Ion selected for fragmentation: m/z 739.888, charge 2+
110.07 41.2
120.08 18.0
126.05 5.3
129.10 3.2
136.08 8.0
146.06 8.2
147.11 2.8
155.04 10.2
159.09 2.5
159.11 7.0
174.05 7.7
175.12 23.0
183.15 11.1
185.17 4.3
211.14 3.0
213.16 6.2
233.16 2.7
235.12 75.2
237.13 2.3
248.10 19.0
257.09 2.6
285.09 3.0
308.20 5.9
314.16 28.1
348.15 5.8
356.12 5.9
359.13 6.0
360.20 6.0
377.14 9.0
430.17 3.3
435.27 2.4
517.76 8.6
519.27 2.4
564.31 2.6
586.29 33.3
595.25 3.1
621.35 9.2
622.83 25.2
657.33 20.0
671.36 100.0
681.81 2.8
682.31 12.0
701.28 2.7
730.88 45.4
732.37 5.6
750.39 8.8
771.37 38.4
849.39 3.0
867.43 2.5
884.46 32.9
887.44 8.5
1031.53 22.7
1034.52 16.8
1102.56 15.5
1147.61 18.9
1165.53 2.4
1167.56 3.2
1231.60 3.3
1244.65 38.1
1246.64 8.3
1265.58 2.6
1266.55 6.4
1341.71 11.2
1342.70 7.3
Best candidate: HPPIFHEWFLR [99%]
Mods: none; Formula: C74H99N19O14; Monoisotopic mass: 1477.7619 Da; Share of listed intensity explained: 59%; From protein: Serine/threonine-protein kinase ATR (ATR, Q13535); Position in protein: 2432-2442; Taxon: Homo sapiens
Explained peaks: 175.12 y1, 435.27 y3, 621.35 y4, 750.39 y5, 887.44 y6, 1034.52 y7, 517.76 y7++, 1147.61 y8, 1244.65 y9, 622.83 y9++, 1341.71 y10, 671.36 y10++, 235.12 b2, 732.37 y5-H2O, 314.16 b3-H2O, 730.88 precursor-H2O++, 183.15 int PI-CO, 211.14 int PI, 308.20 int PPI, 110.07 imm. H, 120.08 imm. F, 159.09 imm. W

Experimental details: The analysed material came from Homo sapiens. Proteolysis: trypsin. The experiment used HCD for fragmentation.